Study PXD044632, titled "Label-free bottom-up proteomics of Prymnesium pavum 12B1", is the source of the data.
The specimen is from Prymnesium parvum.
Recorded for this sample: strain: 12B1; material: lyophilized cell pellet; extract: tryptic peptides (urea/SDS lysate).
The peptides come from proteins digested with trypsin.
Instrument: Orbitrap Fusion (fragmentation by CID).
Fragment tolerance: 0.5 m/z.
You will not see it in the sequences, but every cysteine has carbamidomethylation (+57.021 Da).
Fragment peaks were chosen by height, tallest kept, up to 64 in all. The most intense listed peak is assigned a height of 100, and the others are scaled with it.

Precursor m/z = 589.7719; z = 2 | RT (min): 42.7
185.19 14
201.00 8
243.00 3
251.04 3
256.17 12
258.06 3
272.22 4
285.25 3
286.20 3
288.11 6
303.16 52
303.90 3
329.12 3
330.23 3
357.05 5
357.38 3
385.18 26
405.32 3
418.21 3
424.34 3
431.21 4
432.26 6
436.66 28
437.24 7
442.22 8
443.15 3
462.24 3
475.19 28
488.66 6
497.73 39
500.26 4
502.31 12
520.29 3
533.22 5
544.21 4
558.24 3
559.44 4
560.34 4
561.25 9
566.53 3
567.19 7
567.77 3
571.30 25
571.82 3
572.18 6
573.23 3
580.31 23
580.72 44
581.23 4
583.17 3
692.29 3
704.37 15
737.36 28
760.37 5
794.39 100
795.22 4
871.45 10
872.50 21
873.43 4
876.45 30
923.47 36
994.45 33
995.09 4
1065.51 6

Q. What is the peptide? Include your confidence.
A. {"LAAEGFDGDQR": 0.99}

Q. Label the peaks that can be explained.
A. b2 185.19; b3 256.17; y2-H2O 285.25; y2-NH3 286.20; y2 303.16; b4 385.18; y3 418.21; b5-H2O 424.34; b5 442.22; b5 isotope 443.15; y8++ 462.24; y4 475.19; y9++ 497.73; y10++ 533.22; a6 561.25; b6-H2O 571.30; parent-H2O++ 580.72; b7 704.37; y6 737.36; y7 794.39; y7 isotope 795.22; b9 876.45; y8 923.47; y9 994.45; y10 1065.51

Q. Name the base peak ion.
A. m/z 794.39 is due to y7, that is, the last 7 residues (GFDGDQR), charge 1+.

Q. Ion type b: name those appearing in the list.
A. b2, b3, b4, b5, b7 and b9.